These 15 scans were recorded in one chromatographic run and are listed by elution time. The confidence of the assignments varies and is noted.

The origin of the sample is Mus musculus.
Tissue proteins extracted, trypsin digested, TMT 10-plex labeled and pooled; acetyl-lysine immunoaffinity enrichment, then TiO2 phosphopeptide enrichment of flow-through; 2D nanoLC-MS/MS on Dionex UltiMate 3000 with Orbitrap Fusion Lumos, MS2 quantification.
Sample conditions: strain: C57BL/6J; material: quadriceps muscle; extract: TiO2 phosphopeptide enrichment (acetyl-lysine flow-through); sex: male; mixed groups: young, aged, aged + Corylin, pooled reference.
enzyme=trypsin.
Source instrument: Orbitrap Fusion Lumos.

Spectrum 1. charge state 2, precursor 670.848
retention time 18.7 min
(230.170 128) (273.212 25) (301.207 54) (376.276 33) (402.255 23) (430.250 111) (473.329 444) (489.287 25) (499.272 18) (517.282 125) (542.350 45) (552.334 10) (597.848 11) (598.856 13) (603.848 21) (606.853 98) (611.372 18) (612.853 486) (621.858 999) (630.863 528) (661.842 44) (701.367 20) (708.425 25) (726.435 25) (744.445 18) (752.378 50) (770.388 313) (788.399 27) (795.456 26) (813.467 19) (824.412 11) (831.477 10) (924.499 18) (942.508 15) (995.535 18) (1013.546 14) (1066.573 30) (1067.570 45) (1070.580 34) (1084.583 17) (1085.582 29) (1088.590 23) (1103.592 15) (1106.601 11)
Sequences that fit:
- (tmt)-AESPSS(ph)PK(tmt) (99%)
Identified fragments:
tag ion: 230.170
a1: 273.212
b1: 301.207
y1: 376.276
a2: 402.255
b2: 430.250
y2: 473.329
a3: 489.287
b3-18: 499.272
b3: 517.282
y3-98: 542.350
precursor-98^2+: 621.858
precursor-18^2+: 661.842
b5: 701.367
y5-98: 726.435
b6-98: 770.388
y6-98: 813.467
y5: 824.412
y7-98: 942.508

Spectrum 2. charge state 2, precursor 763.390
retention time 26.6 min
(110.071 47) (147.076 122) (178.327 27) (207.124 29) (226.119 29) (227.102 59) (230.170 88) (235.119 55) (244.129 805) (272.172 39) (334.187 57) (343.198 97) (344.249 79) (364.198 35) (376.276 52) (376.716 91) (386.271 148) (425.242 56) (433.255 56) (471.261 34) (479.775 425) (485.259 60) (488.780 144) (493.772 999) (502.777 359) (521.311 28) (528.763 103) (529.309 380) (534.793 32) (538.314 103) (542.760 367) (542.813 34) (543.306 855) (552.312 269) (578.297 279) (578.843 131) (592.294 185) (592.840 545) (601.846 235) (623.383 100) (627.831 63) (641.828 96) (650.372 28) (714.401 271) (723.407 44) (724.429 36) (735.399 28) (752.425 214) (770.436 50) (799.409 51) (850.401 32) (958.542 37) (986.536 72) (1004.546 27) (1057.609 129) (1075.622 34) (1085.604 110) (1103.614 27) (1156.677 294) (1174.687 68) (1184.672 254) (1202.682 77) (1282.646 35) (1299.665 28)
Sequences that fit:
- (tmt)-RPAS(ph)EPHVVPQ (99%)
Identified fragments:
imm(H): 110.071
y1: 147.076
internal PH-28: 207.124
y2-18: 226.119
y2-17: 227.102
tag ion: 230.170
internal PH: 235.119
y2: 244.129
internal PHV: 334.187
y3: 343.198
b5-98^2+: 376.716
b1: 386.271
y4-17: 425.242
internal PHVV: 433.255
b7-98^2+: 493.772
b7^2+: 542.760
b8-98^2+: 543.306
b8^2+: 592.294
b9-98^2+: 592.840
b4-98: 623.383
b9^2+: 641.828
precursor-98^2+: 714.401
b5-98: 752.425
b5: 850.401
b7-98: 986.536
b8-98: 1085.604
b9-98: 1184.672
b9: 1282.646

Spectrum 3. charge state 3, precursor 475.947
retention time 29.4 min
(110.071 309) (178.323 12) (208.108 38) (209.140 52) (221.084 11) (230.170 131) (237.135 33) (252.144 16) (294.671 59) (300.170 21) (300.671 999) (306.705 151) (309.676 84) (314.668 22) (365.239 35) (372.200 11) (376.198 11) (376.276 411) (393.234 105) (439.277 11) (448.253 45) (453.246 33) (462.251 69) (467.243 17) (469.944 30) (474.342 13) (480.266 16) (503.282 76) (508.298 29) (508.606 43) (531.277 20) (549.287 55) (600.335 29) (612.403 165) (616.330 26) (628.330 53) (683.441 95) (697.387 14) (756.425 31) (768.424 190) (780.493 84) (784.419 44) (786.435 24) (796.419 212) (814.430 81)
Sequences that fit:
- (tmt)-YSS(-h2o)PPAHVK(tmt) (80%)
- (tmt)-YS(-h2o)SPPAHVK(tmt) (10%)
The peaks do not settle the modification site.
Identified fragments under the best match:
imm(H): 110.071
internal HV-28: 209.140
tag ion: 230.170
internal HV: 237.135
y3^2+: 306.705
a1: 365.239
y1: 376.276
b1: 393.234
y6^2+: 439.277
b2-18: 462.251
b7-18^2+: 467.243
precursor-18^3+: 469.944
b2: 480.266
y8-18^2+: 508.298
b3-18: 531.277
b3: 549.287
y3: 612.403
b4-18: 628.330
y4: 683.441
y5: 780.493
a6: 786.435
b6-18: 796.419
b6: 814.430

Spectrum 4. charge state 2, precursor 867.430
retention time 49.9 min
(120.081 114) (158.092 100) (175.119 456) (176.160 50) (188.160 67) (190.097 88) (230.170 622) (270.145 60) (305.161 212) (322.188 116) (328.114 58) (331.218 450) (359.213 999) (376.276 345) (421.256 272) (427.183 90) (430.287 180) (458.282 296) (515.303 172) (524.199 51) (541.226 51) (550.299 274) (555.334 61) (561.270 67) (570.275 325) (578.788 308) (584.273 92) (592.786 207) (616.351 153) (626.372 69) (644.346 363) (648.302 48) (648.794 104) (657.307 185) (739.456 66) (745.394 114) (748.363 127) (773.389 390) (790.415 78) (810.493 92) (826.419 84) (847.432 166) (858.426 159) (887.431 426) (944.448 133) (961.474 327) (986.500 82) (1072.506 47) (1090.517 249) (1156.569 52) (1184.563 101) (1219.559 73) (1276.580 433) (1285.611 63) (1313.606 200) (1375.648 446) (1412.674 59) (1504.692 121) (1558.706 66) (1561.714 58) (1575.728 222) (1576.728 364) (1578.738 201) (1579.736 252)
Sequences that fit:
- (tmt)-EVGEENVS(-h2o)EEVFR (75%)
- (tmt)-EVGEENVSE(-h2o)EVFR (10%)
The peaks do not settle the modification site.
Identified fragments under the best match:
imm(F): 120.081
y1-17: 158.092
y1: 175.119
tag ion: 230.170
y2-17: 305.161
y2: 322.188
internal S(-h2o)EE: 328.114
a1: 331.218
b1: 359.213
y3: 421.256
internal VS(-h2o)EE: 427.183
a2: 430.287
b2: 458.282
b3: 515.303
y4: 550.299
a4: 616.351
b4: 644.346
a5: 745.394
y6: 748.363
b5: 773.389
y7: 847.432
precursor-18^2+: 858.426
b6: 887.431
y8-17: 944.448
y8: 961.474
b7: 986.500
y9-18: 1072.506
y9: 1090.517
a9: 1156.569
b9: 1184.563
y10: 1219.559
y11: 1276.580
a10: 1285.611
b10: 1313.606
y12: 1375.648
b11: 1412.674

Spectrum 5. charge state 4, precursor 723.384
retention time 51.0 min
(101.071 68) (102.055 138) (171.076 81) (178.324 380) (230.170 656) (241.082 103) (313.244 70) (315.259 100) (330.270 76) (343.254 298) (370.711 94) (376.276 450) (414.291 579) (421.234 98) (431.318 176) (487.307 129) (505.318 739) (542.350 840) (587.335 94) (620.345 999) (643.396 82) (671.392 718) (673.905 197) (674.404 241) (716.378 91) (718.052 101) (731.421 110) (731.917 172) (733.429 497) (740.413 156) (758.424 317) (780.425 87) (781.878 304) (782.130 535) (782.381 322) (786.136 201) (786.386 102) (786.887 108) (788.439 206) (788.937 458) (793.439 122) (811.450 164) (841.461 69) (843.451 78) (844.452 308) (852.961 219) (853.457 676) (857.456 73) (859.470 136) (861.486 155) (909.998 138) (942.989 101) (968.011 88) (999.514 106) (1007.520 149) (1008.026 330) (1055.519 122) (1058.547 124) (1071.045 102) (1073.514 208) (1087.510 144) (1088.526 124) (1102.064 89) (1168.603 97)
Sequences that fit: unassigned

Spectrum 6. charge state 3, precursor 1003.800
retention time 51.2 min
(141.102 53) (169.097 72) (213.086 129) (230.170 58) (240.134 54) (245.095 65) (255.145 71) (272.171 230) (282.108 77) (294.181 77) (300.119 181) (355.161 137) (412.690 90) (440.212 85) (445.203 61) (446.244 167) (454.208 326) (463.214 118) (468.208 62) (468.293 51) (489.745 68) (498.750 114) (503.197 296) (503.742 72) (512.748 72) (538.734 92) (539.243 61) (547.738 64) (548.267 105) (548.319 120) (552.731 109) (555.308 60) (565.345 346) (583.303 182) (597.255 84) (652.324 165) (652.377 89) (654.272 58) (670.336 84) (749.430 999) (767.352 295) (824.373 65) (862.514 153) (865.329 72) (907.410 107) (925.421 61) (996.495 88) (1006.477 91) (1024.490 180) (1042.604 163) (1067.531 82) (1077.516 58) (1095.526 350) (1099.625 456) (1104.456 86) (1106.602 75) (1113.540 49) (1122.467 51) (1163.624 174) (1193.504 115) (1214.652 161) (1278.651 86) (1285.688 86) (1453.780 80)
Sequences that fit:
- (tmt)-SEHSN(deam)GT(ph)VAPDSPAADGPM(ox)LPSPPVPR (90%)
Identified fragments:
internal AP-28: 141.102
internal AP: 169.097
internal PD: 213.086
tag ion: 230.170
internal PAA: 240.134
internal PM(ox): 245.095
y2-17: 255.145
y2: 272.171
internal PDS-18: 282.108
internal PPV: 294.181
internal PDS: 300.119
internal PAAD: 355.161
b6-18^2+: 412.690
b2: 446.244
b7-98^2+: 463.214
internal PDSPA: 468.208
y4: 468.293
b7-18^2+: 503.197
b8-98^2+: 512.748
internal PDSPAA: 539.243
b9-98^2+: 548.267
y5-17: 548.319
b8-18^2+: 552.731
a3: 555.308
y5: 565.345
b3: 583.303
b9^2+: 597.255
b4-18: 652.324
y6: 652.377
b4: 670.336
y7: 749.430
b5-18: 767.352
b6-18: 824.373
y8: 862.514
b7-98: 925.421
b8-98: 1024.490
y10-64: 1042.604
b9-98: 1095.526
y11-64: 1099.625
b8-18: 1104.456
y10: 1106.602
b8: 1122.467
y11: 1163.624
b9: 1193.504
y12-64: 1214.652
y12: 1278.651
y13-64: 1285.688
y15-64: 1453.780

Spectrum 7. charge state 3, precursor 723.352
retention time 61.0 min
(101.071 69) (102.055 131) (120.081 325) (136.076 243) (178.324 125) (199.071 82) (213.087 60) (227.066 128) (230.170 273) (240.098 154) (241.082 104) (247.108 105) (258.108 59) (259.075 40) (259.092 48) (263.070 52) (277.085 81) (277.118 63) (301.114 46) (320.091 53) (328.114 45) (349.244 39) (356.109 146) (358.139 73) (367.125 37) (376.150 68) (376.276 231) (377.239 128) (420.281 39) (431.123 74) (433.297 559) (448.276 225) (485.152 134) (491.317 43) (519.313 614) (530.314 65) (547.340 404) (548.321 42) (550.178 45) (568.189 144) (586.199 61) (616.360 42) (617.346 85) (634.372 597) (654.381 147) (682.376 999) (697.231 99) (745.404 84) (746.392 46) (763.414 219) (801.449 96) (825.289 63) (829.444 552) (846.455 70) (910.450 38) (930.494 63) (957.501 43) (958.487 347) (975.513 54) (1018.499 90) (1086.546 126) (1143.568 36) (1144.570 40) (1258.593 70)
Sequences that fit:
- (tmt)-FAAYFQ(deam)QGDM(ox)ESNGK(tmt) (65%)
- (tmt)-FAAYFQQ(deam)GDM(ox)ESNGK(tmt) (35%)
The peaks do not settle the modification site.
Identified fragments under the best match:
imm(Q): 101.071
imm(E): 102.055
imm(F): 120.081
imm(Y): 136.076
tag ion: 230.170
internal Q(deam)Q: 258.108
internal M(ox)E-18: 259.075
internal DM(ox): 263.070
internal M(ox)E: 277.085
internal FQ(deam): 277.118
internal QGD: 301.114
internal GDM(ox): 320.091
a1: 349.244
y1: 376.276
b1: 377.239
a2: 420.281
y2: 433.297
b2: 448.276
a3: 491.317
b3: 519.313
y3-17: 530.314
y3: 547.340
y4-18: 616.360
y4-17: 617.346
y4: 634.372
a4: 654.381
b4: 682.376
y5-18: 745.404
y5-17: 746.392
y5: 763.414
a5: 801.449
b5: 829.444
y6-64: 846.455
y6: 910.450
a6: 930.494
b6: 958.487
y8-64: 1018.499
b7: 1086.546
b8: 1143.568
b8 M+1: 1144.570
b9: 1258.593

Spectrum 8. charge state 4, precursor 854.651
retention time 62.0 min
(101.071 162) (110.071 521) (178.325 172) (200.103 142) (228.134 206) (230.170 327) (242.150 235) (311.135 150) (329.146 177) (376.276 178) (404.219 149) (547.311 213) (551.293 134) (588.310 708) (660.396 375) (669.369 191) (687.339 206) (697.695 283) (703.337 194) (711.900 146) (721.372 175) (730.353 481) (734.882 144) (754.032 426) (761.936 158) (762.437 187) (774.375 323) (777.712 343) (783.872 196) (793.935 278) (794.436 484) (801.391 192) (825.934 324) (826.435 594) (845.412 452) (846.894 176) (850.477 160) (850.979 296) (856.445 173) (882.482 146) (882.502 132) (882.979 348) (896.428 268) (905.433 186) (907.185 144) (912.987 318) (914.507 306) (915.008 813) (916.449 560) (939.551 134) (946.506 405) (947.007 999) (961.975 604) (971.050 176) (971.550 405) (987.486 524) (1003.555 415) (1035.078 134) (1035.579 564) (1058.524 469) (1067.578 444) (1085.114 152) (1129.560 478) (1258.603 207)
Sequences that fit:
- (tmt)-T(ph)S(ph)LASLRSEQSN(deam)GSVLHEAAAAAADSPAGTR (85%)
Identified fragments:
imm(Q): 101.071
imm(H): 110.071
tag ion: 230.170
internal AAAD: 329.146
y6: 588.310
y7: 703.337
y8: 774.375
b12-98^2+: 783.872
y9: 845.412
b15-98^2+: 905.433
y10: 916.449
b16-98^2+: 961.975
y11: 987.486
y12: 1058.524
y13: 1129.560
y14: 1258.603

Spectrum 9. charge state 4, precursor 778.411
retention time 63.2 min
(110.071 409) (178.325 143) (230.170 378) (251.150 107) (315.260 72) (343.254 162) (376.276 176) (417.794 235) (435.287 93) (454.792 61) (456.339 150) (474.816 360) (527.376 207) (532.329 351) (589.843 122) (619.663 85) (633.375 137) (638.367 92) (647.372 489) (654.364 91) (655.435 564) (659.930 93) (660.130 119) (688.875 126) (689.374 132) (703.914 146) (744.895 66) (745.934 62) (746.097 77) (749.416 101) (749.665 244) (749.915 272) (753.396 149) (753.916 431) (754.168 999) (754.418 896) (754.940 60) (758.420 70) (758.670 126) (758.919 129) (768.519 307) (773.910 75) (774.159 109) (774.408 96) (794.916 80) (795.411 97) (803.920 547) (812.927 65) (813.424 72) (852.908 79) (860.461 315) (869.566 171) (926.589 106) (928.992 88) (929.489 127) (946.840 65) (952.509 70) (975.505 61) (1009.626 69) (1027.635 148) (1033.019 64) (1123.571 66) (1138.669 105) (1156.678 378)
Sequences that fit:
- (tmt)-ILAQITGTEHLTES(ph)EN(deam)DNTK(tmt)K(tmt) (90%)
Identified fragments:
imm(H): 110.071
tag ion: 230.170
internal HL: 251.150
a1: 315.260
b1: 343.254
y1: 376.276
y3^2+: 417.794
b2: 456.339
y4^2+: 474.816
b3: 527.376
y5^2+: 532.329
y6^2+: 589.843
b10-18^2+: 638.367
b10^2+: 647.372
y7^2+: 654.364
b4: 655.435
y8-98^2+: 688.875
y8-98^2+ M+1: 689.374
b11^2+: 703.914
y9-98^2+: 753.396
precursor-98^4+: 753.916
precursor-98^4+ M+1: 754.168
precursor-98^4+ M+2: 754.418
b5: 768.519
precursor-18^4+: 773.910
precursor-17^4+: 774.159
precursor-17^4+ M+1: 774.408
y10-98^2+: 803.920
y10^2+: 852.908
y11-98^2+: 860.461
b6: 869.566
b7: 926.589
y12-98^2+: 928.992
y12-98^2+ M+1: 929.489
b16-98^2+: 975.505
b8-18: 1009.626
b8: 1027.635
b17-98^2+: 1033.019
b9-18: 1138.669
b9: 1156.678

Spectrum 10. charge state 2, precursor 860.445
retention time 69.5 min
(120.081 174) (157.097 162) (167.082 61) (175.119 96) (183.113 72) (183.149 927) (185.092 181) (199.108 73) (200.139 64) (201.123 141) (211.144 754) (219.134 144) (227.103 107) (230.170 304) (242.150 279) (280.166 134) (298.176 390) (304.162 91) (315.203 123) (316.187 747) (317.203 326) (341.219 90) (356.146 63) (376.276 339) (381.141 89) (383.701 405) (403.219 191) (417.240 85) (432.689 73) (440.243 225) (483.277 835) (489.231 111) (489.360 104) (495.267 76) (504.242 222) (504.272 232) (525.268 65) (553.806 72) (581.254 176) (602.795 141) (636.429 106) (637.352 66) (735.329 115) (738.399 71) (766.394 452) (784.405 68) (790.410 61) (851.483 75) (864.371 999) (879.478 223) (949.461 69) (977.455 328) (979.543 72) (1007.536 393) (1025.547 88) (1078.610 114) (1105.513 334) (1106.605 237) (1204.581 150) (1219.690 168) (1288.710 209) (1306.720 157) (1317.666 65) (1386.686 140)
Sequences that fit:
- (tmt)-SPS(ph)PGELQVLSPLS (99%)
Identified fragments:
internal SP-28: 157.097
internal SP-18: 167.082
internal PL-28: 183.149
internal SP: 185.092
y2-18: 201.123
internal PL: 211.144
y2: 219.134
tag ion: 230.170
internal LQ: 242.150
y3-18: 298.176
y3: 316.187
b1: 317.203
internal LQV: 341.219
y4: 403.219
b3-98: 483.277
internal PGELQ: 525.268
b3: 581.254
b5-98: 637.352
b5: 735.329
b6-98: 766.394
b6: 864.371
b7-98: 879.478
a7: 949.461
b7: 977.455
b8-98: 1007.536
y10-17: 1025.547
b8: 1105.513
b9-98: 1106.605
b9: 1204.581
b10-98: 1219.690
b11-98: 1306.720
b10: 1317.666
b11-18: 1386.686

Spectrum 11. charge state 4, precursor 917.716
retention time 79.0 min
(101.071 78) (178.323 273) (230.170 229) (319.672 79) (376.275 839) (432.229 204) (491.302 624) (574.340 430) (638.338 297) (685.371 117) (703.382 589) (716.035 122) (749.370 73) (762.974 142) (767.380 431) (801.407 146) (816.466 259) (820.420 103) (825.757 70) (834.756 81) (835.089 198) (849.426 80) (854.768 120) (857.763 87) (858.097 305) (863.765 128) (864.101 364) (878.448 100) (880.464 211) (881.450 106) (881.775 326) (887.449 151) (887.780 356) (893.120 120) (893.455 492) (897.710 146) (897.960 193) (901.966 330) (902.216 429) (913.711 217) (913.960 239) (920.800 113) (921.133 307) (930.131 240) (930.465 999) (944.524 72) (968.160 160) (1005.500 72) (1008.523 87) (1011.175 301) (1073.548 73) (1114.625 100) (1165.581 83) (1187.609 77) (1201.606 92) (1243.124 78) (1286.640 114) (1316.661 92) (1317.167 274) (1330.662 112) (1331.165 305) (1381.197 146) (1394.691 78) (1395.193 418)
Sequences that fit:
- (tmt)-SDLSRELEEISERLEEAGGATSAQIEM(ox)N(deam)K(tmt) (90%)
Identified fragments:
imm(Q): 101.071
tag ion: 230.170
y3^2+: 319.672
y1: 376.275
b2: 432.229
y2: 491.302
y3-64: 574.340
y3: 638.338
y4-64: 703.382
y4-18: 749.370
y4: 767.380
y5-64: 816.466
b21^3+: 834.756
b21^3+ M+1: 835.089
b22^3+: 863.765
b22^3+ M+1: 864.101
y5: 880.464
b24^3+: 930.131
y6-64: 944.524
y6: 1008.523
b19^2+: 1165.581
b21-17^2+: 1243.124
b22-17^2+: 1286.640
b23^2+: 1330.662
b23^2+ M+1: 1331.165
b24^2+: 1394.691

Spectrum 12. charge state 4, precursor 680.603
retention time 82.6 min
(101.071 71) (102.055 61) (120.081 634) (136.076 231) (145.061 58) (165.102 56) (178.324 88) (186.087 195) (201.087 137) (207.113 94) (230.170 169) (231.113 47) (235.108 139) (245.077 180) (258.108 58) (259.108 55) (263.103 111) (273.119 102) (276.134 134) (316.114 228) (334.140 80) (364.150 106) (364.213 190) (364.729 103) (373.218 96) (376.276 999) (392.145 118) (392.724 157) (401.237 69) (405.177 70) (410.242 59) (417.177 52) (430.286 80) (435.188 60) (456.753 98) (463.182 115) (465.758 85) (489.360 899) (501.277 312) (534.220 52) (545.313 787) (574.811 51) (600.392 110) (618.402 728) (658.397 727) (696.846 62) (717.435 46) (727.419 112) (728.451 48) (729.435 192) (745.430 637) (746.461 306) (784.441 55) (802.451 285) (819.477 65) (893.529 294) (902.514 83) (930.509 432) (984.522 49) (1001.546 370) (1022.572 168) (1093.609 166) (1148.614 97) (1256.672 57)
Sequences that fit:
- (tmt)-SLDLSGQAFDEAYAEFQQ(deam)LK(tmt) (99%)
Identified fragments:
imm(Q): 101.071
imm(E): 102.055
imm(F): 120.081
imm(Y): 136.076
internal SG: 145.061
internal GQ: 186.087
internal EA: 201.087
internal AY-28: 207.113
tag ion: 230.170
internal AY: 235.108
internal DE: 245.077
internal QQ(deam): 258.108
internal FD: 263.103
internal SGQ: 273.119
internal FQ: 276.134
internal DEA: 316.114
internal AFD: 334.140
internal EAY: 364.150
y1: 376.276
internal FDE: 392.145
internal EFQ: 405.177
b2: 430.286
internal EAYA: 435.188
internal AFDE: 463.182
y2: 489.360
internal EFQQ(deam): 534.220
b3: 545.313
y3-18: 600.392
y3: 618.402
b4: 658.397
a5: 717.435
b5-18: 727.419
y4-18: 728.451
y4-17: 729.435
b5: 745.430
y4: 746.461
b6-18: 784.441
b6: 802.451
y5: 893.529
a7: 902.514
b7: 930.509
b8-17: 984.522
b8: 1001.546
y6: 1022.572
y7: 1093.609
b9: 1148.614
y8: 1256.672

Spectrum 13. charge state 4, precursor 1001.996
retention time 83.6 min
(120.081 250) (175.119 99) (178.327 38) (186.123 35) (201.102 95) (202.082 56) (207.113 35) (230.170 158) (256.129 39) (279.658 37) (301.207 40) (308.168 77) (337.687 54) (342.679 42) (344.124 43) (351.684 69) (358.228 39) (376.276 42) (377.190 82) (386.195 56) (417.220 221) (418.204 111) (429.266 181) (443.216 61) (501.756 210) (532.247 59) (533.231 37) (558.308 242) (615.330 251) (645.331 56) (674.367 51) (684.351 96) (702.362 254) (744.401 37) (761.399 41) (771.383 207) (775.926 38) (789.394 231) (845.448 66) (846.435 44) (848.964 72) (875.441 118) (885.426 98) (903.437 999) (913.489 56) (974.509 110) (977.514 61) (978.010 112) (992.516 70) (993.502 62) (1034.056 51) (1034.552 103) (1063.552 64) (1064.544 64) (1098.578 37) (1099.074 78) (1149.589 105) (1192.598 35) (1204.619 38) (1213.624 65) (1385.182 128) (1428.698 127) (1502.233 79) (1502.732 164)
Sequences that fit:
- (tmt)-AEGSSNVFS(ph)MFDQTQIQEFK(tmt)EAFTVIDQNR (30%)
- (tmt)-AEGSS(ph)NVFSMFDQTQIQEFK(tmt)EAFTVIDQNR (30%)
- (tmt)-AEGS(ph)SNVFSMFDQTQIQEFK(tmt)EAFTVIDQNR (15%)
- (tmt)-AEGSSNVFSMFDQT(ph)QIQEFK(tmt)EAFTVIDQNR (15%)
The peaks do not settle the modification site.
Identified fragments under the best match:
imm(F): 120.081
y1: 175.119
tag ion: 230.170
b1: 301.207
y3: 417.220
y4: 532.247
y5: 645.331
y6: 744.401
y7: 845.448
y12^2+: 848.964
y13^2+: 913.489
y8-18: 974.509
y14^2+: 977.514
y14^2+ M+1: 978.010
y8: 992.516
y15^2+: 1034.056
y15^2+ M+1: 1034.552
y9: 1063.552
y10: 1192.598

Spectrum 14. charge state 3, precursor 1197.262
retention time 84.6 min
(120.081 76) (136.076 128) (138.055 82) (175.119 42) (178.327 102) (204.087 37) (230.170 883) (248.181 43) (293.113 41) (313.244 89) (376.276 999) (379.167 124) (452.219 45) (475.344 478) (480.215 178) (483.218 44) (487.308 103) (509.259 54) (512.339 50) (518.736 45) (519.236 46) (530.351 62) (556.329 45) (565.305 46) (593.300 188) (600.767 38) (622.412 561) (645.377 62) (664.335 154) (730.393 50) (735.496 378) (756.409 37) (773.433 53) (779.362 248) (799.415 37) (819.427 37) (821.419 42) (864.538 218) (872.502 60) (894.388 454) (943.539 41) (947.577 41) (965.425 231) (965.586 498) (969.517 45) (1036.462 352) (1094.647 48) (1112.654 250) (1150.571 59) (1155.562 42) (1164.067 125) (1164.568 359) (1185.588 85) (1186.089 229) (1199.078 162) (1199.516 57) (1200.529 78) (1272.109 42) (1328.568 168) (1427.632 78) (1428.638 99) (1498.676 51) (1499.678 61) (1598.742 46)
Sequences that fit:
- (tmt)-C(mmts)TLADDAAYEVAVQDEK(tmt)C(mmts)FTELFVK(tmt) isolated at M+2 (95%)
Identified fragments:
imm(F): 120.081
imm(Y): 136.076
tag ion: 230.170
internal YE: 293.113
y1: 376.276
b1: 379.167
a2: 452.219
y2: 475.344
b2: 480.215
internal EK(tmt): 487.308
a3: 565.305
b3: 593.300
y3: 622.412
b4: 664.335
internal QDEK(tmt): 730.393
y4: 735.496
b5: 779.362
y5: 864.538
b6: 894.388
y6-18: 947.577
b7: 965.425
y6: 965.586
b8: 1036.462
y7-18: 1094.647
y7: 1112.654
b17-17^2+: 1155.562
b17^2+: 1164.067
b17^2+ M+1: 1164.568
b9: 1199.516
b9 M+1: 1200.529
b10: 1328.568
b11: 1427.632
b11 M+1: 1428.638
b12: 1498.676
b12 M+1: 1499.678

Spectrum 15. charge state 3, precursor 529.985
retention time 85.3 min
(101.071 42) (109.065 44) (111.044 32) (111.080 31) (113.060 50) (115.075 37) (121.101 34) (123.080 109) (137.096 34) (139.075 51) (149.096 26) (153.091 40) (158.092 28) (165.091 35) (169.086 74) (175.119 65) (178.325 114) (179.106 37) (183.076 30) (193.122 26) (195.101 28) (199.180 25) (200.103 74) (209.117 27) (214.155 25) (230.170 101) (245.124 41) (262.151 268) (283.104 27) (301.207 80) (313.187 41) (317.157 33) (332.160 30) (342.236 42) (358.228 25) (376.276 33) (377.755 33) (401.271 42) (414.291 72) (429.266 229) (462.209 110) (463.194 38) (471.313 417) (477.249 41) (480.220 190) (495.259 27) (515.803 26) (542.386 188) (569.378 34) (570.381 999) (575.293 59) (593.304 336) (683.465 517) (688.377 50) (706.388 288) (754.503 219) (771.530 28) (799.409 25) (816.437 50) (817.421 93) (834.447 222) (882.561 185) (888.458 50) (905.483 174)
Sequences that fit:
- (tmt)-ALGVLAQLIW(diox)SR (90%)
Identified fragments:
imm(Q): 101.071
y1-17: 158.092
y1: 175.119
internal AQ: 200.103
tag ion: 230.170
y2-17: 245.124
y2: 262.151
b1: 301.207
internal LAQ: 313.187
internal IW(diox): 332.160
b2: 414.291
y3-18: 462.209
y3-17: 463.194
b3: 471.313
y3: 480.220
a4: 542.386
b4: 570.381
y4-18: 575.293
y4: 593.304
b5: 683.465
y5-18: 688.377
y5: 706.388
b6: 754.503
y6-18: 816.437
y6-17: 817.421
y6: 834.447
b7: 882.561
y7-17: 888.458
y7: 905.483